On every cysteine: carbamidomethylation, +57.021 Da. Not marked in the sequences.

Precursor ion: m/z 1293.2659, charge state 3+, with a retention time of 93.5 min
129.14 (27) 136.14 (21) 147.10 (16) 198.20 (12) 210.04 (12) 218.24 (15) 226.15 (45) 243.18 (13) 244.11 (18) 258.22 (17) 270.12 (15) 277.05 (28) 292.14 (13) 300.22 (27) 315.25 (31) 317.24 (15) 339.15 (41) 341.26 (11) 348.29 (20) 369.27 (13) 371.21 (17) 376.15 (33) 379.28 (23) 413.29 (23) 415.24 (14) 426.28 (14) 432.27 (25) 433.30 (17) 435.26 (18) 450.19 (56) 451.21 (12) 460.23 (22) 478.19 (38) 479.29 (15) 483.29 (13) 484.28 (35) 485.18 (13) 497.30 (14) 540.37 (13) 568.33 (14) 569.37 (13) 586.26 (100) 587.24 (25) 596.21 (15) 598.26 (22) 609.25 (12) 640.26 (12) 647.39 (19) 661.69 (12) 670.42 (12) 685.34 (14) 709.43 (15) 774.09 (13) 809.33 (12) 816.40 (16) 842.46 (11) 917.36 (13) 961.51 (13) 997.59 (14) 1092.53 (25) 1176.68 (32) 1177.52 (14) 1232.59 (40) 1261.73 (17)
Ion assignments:
* 147.10 = y1 +K
* 218.24 = y2 +A
* 317.24 = y3 +V
* 432.27 = y4 +D
* 586.26 = y6 +PG
* 1092.53 = y11
* 258.22 = b3 +TGV
* 315.25 = b4 +G
* 478.19 = b5 +Y
* 816.40 = b8 +PQL
* 129.14 = y1-H2O
* 300.22 = y3-NH3
* 415.24 = y4-NH3
* 568.33 = y6-H2O
* 460.23 = b5-H2O
* 685.34 = b7-H2O
* 136.14 = immonium Y
* 479.29 = b5 isotope
* 587.24 = y6 isotope
Best hit: TGVGYPQLSAVIECADAAHGLGGM[Oxidation]IVSDGGCTMPGDVAK (prob. 85%); or TGVGYPQLSAVIECADAAHGLGGMIVSDGGCTM[Oxidation]PGDVAK (prob. 5%)
Same sequence; the site is what is uncertain.
Theoretical neutral mass: 3876.7791 Da | Precursor mass error: -0.8 ppm | Matched intensity: 36% | Bond coverage: 10 of 38 | Stretches of unproven order: T1-V3, P6-L8, S9-D28, G29-M33, P34-G35

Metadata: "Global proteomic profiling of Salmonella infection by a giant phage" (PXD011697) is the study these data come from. Organism: Salmonella phage SPN3US. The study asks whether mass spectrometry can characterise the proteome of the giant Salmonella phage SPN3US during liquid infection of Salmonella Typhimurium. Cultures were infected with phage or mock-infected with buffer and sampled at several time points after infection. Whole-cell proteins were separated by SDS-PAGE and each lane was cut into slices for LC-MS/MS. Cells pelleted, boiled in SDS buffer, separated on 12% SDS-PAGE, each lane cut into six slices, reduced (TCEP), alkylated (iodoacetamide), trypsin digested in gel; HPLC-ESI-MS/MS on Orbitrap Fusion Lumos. The sample: material: cells; medium: M9CA medium with glucose. Proteolytic enzyme: trypsin. Instrument for these spectra: Orbitrap Fusion Lumos. Expect fragment mass errors of up to 0.5 m/z.